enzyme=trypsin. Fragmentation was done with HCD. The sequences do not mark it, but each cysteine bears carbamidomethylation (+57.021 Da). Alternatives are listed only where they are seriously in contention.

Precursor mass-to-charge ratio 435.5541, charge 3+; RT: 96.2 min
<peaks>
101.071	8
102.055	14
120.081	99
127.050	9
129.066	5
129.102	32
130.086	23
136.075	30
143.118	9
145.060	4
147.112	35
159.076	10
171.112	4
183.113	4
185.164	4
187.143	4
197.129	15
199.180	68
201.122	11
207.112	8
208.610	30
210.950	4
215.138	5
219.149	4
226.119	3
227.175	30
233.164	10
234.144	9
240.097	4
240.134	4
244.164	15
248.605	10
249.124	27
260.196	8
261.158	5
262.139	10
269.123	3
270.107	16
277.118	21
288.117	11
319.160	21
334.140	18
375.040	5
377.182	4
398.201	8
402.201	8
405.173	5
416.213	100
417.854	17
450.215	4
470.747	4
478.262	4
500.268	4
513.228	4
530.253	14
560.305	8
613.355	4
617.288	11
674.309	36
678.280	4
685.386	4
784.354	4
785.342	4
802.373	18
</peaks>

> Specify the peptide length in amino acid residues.
Its length is 13 residues.

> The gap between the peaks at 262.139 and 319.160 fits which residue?
The residue matching the gap of 57.021 is glycine (G), residue mass 57.021.

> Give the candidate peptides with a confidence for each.
1. LLFEGAGSNPGDK [0.99]

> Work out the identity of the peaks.
y1 at 147.11, y2 at 262.14, y3 at 319.16, y4 at 416.21, y4++ at 208.61, y5 at 530.25, y6 at 617.29, y7 at 674.31, y9 at 802.37, b2 at 227.18, b5 at 560.31, y1-H2O at 129.10, y1-NH3 at 130.09, y4-H2O at 398.20, y5-NH3 at 513.23, y9-H2O at 784.35, y9-NH3 at 785.34, a2 at 199.18, int. GA-CO at 101.07, int. GS-H2O at 127.05, int. GA at 129.07, int. GS at 145.06, int. LF-CO at 233.16, int. FE-CO at 249.12, int. LF at 261.16, int. NPG at 269.12, int. PGD at 270.11, int. FE at 277.12, int. FEG at 334.14, int. FEGA at 405.17, imm E at 102.06, imm F at 120.08

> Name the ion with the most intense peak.
mz=416.213; ion=y4; description=the last 4 residues (PGDK), charge 1+

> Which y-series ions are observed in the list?
y1, y2, y3, y4, y5, y6, y7 and y9.